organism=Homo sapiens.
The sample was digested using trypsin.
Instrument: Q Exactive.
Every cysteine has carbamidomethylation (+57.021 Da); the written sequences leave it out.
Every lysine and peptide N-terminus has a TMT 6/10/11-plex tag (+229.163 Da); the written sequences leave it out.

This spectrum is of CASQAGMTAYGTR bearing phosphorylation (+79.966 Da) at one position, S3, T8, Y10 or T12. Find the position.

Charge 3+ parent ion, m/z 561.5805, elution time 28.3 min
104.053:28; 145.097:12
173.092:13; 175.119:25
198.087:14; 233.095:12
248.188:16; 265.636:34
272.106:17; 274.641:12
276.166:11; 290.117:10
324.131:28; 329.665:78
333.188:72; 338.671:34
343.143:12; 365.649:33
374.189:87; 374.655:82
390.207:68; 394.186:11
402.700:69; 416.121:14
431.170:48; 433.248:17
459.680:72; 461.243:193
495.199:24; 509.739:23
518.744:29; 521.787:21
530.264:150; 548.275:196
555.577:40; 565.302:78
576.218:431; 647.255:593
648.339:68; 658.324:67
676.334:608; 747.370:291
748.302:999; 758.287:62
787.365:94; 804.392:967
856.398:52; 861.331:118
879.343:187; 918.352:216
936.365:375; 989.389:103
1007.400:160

Site: Y10. Peptide: CASQAGMTAY[Phospho]GTR. Checked against y5²⁺ at 324.131, y4 at 576.218 and y5 at 647.255: Y10 fits, no fit for T8. The fragment evidence, y2 at 276.166 and y3 at 333.188, agrees with Y10 but not with T12. For b4 at 676.334, y6 at 748.302 and b6 at 804.392, Y10 gives a match and placement on S3 gives none.

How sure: high
Identified fragments: 104.053 imm. M | 145.097 internal TA-CO | 173.092 internal TA | 175.119 y1 | 233.095 internal MT | 272.106 internal GMT-H2O | 276.166 y2 | 290.117 internal GMT | 324.131 y5²⁺ | 333.188 y3 | 365.649 y6-H2O²⁺ | 374.655 y6²⁺ | 416.121 internal TAY[Phospho] | 431.170 y7-H2O²⁺ | 433.248 a2 | 459.680 y8-H2O²⁺ | 495.199 y9-H2O²⁺ | 530.264 b3-H2O | 548.275 b3 | 555.577 precursor-H2O³⁺ | 576.218 y4 | 647.255 y5 | 658.324 b4-H2O | 676.334 b4 | 747.370 b5 | 748.302 y6 | 787.365 b6-NH3 | 804.392 b6 | 861.331 y7-H2O | 879.343 y7 | 918.352 y8-H2O | 936.365 y8 | 989.389 y9-H2O | 1007.400 y9